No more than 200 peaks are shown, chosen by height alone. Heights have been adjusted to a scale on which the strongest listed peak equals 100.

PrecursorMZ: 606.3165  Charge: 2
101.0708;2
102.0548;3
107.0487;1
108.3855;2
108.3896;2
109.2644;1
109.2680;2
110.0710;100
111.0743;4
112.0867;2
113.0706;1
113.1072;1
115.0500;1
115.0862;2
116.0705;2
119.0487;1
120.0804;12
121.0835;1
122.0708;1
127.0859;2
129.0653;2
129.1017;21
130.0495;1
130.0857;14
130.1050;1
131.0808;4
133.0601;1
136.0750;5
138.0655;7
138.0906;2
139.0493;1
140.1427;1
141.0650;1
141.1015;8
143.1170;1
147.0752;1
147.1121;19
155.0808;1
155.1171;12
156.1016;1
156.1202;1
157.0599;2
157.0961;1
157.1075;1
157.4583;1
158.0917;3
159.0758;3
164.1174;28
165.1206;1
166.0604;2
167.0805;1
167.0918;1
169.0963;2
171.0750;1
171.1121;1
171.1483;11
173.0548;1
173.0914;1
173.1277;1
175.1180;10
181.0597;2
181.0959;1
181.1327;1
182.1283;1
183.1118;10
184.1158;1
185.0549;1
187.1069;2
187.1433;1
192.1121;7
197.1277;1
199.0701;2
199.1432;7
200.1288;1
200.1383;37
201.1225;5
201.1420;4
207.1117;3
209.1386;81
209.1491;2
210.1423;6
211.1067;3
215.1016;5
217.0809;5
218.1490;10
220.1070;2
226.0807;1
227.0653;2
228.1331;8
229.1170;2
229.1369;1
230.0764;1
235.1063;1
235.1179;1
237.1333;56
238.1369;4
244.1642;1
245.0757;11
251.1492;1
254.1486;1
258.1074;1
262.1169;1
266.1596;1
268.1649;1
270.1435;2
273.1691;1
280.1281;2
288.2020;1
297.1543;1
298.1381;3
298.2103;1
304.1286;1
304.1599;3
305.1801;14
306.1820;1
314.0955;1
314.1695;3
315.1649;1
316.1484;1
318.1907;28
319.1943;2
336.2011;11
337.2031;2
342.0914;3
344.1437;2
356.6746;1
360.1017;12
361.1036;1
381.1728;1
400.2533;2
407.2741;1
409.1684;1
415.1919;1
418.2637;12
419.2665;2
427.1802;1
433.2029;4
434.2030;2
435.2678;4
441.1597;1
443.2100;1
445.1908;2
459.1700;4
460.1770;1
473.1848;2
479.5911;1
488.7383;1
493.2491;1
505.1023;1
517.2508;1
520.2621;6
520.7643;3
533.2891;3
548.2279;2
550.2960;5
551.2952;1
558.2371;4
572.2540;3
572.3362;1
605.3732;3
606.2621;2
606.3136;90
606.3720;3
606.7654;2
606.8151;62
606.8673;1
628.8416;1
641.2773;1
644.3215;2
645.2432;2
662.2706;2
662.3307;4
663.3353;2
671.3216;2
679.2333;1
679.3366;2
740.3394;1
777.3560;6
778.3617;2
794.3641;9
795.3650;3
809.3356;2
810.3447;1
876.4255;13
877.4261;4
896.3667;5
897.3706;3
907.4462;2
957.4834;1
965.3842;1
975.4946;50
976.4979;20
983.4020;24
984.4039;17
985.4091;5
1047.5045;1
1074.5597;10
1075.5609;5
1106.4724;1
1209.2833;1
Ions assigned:
y(1): 147.1121
y(2): 218.1490
y(3): 305.1801
y(4): 418.2637
y(5): 533.2891
y(6): 662.3307
y(7): 777.3560
y(8): 876.4255
y(9): 975.4946
y(10): 1074.5597
b(2): 237.1333
b(3): 336.2011
b(4): 435.2678
b(5): 550.2960
b(6): 679.3366
b(7): 794.3641
b(8): 907.4462
y(1)-H2O: 129.1017
y(1)-NH3: 130.0857
y(2)-H2O: 200.1383
y(2)-NH3: 201.1225
y(4)-H2O: 400.2533
y(6)-H2O: 644.3215
y(9)-H2O: 957.4834
b(3)-H2O: 318.1907
b(9)-H2O++: 488.7383
b(10)-H2O: 1047.5045
a(2): 209.1386
a(4): 407.2741
parent++: 606.3136
int. SA-CO: 131.0808
int. SA-H2O: 141.0650
int. SA: 159.0758
int. VV-CO: 171.1483
int. VD-CO: 187.1069
int. VV: 199.1432
int. VD: 215.1016
int. DE-CO: 217.0809
int. DE-H2O: 227.0653
int. DL: 229.1170
int. DE: 245.0757
int. DLS-H2O: 298.1381
int. VVV: 298.2103
int. VVD: 314.1695
int. DLS: 316.1484
int. DED-H2O: 342.0914
int. VDE: 344.1437
int. DED: 360.1017
int. VVDE: 443.2100
int. EDLS: 445.1908
int. VDED: 459.1700
int. DEDL: 473.1848
immonium E: 102.0548
immonium H: 110.0710
immonium H isotope: 111.0743
y(1)-H2O isotope: 130.1050
y(2)-H2O isotope: 201.1420
a(2) isotope: 210.1423
b(2) isotope: 238.1369
y(3) isotope: 306.1820
b(3)-H2O isotope: 319.1943
b(3) isotope: 337.2031
int. DED isotope: 361.1036
y(4) isotope: 419.2665
int. VDED isotope: 460.1770
b(5) isotope: 551.2952
parent++ isotope: 606.8151
y(6) isotope: 663.3353
y(7) isotope: 778.3617
b(7) isotope: 795.3650
y(8) isotope: 877.4261
y(9) isotope: 976.4979
y(10) isotope: 1075.5609
ID: HVVVDEDLSAK (99%)
Error: -0.8 ppm | Source protein: BMA-PAT-4 (bma-pat-4, A0A0H5S8R0) | Protein positions: 339-349 | Species: Brugia malayi | Precursor neutral mass: 1210.618 Da | Residues whose order the peaks leave open: none
Likely interfering peptide: NISSFNDEER (2+), giving y(1) 175.1180, b(2) 228.1331, y(2) 304.1599, b(3) 315.1649, y(3) 433.2029, y(4) 548.2279, y(5) 662.2706, y(6) 809.3356, y(7) 896.3667, y(8) 983.4020

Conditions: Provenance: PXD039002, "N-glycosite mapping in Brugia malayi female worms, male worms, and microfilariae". The sample was obtained from Brugia malayi. Sample conditions: material: microfilariae; time: microfilariae; treatment: PNGase F deglycosylation in 18O water; extract: total tryptic peptides (no enrichment). The digesting enzyme was trypsin. For these measurements the instrument was Q Exactive and fragmentation was done by HCD.